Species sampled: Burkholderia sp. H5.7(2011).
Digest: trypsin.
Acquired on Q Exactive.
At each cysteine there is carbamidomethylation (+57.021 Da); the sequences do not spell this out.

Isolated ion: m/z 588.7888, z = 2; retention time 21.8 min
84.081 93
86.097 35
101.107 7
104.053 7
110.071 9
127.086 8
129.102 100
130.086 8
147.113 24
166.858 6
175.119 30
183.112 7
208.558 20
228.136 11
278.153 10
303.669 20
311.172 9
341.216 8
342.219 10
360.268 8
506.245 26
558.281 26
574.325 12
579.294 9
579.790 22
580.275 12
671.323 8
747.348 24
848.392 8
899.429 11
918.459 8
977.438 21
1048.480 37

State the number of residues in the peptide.
11 residues long.

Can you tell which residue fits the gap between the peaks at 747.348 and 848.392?
The spacing comes out at 101.044. That corresponds to threonine (T), residue mass 101.048.

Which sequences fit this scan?
KAETGPSPMMK
Est. probability: 99%

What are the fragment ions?
imm(K-NH3) (84.081) | a1 (101.107) | imm(M) (104.053) | y1-H2O (129.102) | y1-NH3 (130.086) | y1 (147.113) | b2-NH3 (183.112) | y2 (278.153) | b3-H2O (311.172) | y4 (506.245) | prec-H2O++ (579.790) | prec-NH3++ (580.275) | b7 (671.323) | y7 (747.348) | y8 (848.392) | b9 (899.429) | y9 (977.438) | y10 (1048.480)

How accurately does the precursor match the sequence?
Expected m/z 588.7912; deviation -4.1 ppm.

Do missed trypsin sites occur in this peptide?
After K1; 1 in total.

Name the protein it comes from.
Small ribosomal subunit protein bS6 (rpsF, A0AA88Z6G7, Burkholderia cepacia), residues 94 to 104; it is shared, with other genes numbering 1.